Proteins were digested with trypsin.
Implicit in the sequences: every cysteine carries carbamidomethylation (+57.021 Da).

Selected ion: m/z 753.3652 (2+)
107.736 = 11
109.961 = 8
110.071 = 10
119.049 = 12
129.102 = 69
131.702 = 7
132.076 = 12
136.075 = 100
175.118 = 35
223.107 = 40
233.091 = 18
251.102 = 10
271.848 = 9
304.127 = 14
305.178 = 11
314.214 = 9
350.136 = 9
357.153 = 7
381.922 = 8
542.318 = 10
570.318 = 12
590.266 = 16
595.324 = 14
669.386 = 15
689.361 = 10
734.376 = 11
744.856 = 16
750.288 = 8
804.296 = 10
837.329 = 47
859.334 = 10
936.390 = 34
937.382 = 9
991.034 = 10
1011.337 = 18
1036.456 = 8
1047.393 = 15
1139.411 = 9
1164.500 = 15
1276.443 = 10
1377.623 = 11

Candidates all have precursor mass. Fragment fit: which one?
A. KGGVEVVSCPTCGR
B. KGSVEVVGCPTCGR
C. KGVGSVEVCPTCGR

Choice A, KGGVEVVSCPTCGR. Matched ions (b and y): 9 for A, 4 for B and 5 for C.

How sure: secure, 99%
Peak identities: 175.118 is y1 +R; 590.266 is y5; 750.288 is y6 +C; 837.329 is y7 +S; 936.390 is y8 +V; 1164.500 is y10 +EV; 1377.623 is y13 +GGV; 570.318 is b6; 669.386 is b7 +V